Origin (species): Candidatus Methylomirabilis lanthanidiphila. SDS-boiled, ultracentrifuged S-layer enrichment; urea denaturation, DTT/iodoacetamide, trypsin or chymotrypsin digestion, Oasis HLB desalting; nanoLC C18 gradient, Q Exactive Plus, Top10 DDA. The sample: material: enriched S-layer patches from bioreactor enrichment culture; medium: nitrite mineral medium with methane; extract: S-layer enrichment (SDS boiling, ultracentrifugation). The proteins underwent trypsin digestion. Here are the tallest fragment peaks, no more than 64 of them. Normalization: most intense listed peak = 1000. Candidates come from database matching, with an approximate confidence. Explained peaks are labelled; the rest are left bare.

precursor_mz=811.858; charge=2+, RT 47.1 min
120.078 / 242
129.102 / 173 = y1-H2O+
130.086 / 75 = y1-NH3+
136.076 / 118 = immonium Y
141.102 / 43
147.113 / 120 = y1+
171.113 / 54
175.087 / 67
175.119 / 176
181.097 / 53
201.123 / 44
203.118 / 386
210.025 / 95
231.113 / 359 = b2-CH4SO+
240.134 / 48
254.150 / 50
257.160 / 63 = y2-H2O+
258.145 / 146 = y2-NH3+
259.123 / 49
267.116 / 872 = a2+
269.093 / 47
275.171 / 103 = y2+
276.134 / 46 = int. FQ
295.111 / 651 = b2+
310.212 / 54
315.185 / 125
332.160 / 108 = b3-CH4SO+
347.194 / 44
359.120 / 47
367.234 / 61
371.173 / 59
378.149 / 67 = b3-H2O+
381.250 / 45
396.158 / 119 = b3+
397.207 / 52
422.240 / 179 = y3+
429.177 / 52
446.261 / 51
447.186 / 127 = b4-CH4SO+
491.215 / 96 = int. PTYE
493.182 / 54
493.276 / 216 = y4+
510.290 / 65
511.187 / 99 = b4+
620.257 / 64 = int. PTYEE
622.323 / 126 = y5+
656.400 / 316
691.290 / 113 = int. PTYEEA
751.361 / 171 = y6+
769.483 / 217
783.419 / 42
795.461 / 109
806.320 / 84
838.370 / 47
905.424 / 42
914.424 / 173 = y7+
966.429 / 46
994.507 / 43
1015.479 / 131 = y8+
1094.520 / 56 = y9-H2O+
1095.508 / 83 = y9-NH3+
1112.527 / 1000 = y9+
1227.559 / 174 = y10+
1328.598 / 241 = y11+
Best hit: M[Oxidation]FTDPTYEEAFQK
Estimated confidence: confident
Modified residues: oxidation on M1 | Chemical formula: C73H103N15O25S | Calculated monoisotopic mass: 1621.6970 Da | Bond coverage: 11 of 12 | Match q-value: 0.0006 | Source protein: Nitric-oxide reductase (MELA_02434, A0A564ZL33) | Residues: 182-194 | Species: Candidatus Methylomirabilis